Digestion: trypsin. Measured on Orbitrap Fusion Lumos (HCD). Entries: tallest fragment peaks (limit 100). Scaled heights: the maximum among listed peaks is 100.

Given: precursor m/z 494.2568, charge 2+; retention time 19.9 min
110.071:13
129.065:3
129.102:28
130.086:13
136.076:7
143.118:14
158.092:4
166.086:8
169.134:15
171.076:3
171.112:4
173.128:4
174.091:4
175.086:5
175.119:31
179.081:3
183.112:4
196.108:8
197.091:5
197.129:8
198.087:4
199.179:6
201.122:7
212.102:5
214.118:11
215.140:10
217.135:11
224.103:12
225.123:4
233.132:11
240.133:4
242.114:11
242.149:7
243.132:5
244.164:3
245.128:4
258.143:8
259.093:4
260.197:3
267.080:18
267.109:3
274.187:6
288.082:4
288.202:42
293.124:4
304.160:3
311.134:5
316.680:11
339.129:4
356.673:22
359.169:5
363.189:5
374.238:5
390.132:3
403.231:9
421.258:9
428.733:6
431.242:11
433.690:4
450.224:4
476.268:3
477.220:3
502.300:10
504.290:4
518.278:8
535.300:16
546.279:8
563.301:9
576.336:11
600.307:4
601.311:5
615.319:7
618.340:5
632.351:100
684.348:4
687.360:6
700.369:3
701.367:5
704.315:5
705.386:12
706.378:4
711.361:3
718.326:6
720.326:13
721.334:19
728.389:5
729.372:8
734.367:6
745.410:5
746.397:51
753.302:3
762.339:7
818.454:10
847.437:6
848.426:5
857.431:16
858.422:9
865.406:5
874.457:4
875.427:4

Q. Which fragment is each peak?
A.
632.351: y5
746.397: y6
175.119: y1
535.300: y4
224.103: b2-H2O
316.680: y5(2+)
214.118: a2
242.114: b2
421.258: y3
518.278: y4-NH3
729.372: y6-NH3
615.319: y5-NH3
847.437: y7
274.187: y2
359.169: internal-PNF
158.092: y1-NH3
339.129: b3-NH3

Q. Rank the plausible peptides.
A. (+26)-NTNPNFVR [fairly high]

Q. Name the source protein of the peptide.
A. Myosin-10 (Myh10, Q61879), residues 670 to 677; the same sequence is also encoded elsewhere (other genes: 1).